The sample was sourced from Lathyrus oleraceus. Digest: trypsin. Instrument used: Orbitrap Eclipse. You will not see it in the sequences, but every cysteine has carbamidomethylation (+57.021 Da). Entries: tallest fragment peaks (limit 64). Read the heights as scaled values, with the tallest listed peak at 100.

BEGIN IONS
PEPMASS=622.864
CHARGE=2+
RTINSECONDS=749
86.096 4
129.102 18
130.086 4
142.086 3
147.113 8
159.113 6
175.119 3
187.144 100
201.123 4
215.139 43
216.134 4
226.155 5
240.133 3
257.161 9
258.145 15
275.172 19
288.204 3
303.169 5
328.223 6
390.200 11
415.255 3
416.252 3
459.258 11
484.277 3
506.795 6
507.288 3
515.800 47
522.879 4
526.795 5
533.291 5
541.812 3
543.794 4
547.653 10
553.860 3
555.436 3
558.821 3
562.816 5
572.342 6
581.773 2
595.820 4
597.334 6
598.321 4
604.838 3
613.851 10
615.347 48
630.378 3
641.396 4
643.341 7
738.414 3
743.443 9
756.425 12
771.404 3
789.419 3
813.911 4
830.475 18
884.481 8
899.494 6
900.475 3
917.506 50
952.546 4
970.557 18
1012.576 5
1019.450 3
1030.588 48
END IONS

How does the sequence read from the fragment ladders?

From precursor m/z 622.864 and charge 2+, the neutral mass comes to 1243.713 Da.

Here is the y series, read from the C-terminus and starting from water plus a proton (19.018):
y1 147.113: +128.095 = K
y2 275.172: +128.059 = Q
y3 390.200: +115.028 = D
y5 615.347: +225.147 = a gap, perhaps K + P
y6 743.443: +128.096 = K
y7 830.475: +87.032 = S
y8 917.506: +87.031 = S
y9 1030.588: +113.082 = L/I
How far from the last y ion to MH+? 214.13 = a gap, perhaps L/I + T

The b ions, taken from the N-terminus, build up from a proton (1.007):
b2 215.139: +214.132 = a gap, perhaps L/I + T
b3 328.223: +113.084 = L/I
b4 415.255: +87.032 = S
b6 630.378: +215.123 = a gap, perhaps K + S
b ion 970.557: +340.179 = residues left unassigned
Last b ion to whole peptide (MH+, less water): 256.15 = a gap, perhaps K + Q

Sequence with mass gaps: <gap 214.132>LSSK<gap 225.147>DQK. L is written for L/I.

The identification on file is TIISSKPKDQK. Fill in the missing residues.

TI weighs 214.132, for the gap of 214.132.
PK weighs 225.148, for the gap of 225.147.
The peptide's calculated mass is 1243.714 Da.

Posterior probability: 99%
Ions assigned: {"a2": 187.144, "y8": 917.506, "y5": 615.347, "y9": 1030.588, "y9^2": 515.800, "b2": 215.139, "y2": 275.172, "b9": 970.557, "y1-H2O": 129.102, "y7": 830.475, "y2-NH3": 258.145, "y3": 390.200, "y8^2": 459.258, "y2-H2O": 257.161, "y6": 743.443, "y1": 147.113, "y9-H2O^2": 506.795, "y10^2": 572.342, "y8-H2O": 899.494, "y5-H2O": 597.334, "b3": 328.223, "y9-H2O": 1012.576, "internal-KP": 226.155, "internal-SSK": 303.169, "internal-SK": 216.134, "y1-NH3": 130.086, "internal-IS": 201.123, "y5-NH3": 598.321, "immonium L/I": 86.096, "b9-H2O": 952.546, "y9-NH3^2": 507.288, "b5-H2O": 484.277, "b4": 415.255, "b6": 630.378, "internal-ISSK": 416.252, "y8-NH3": 900.475}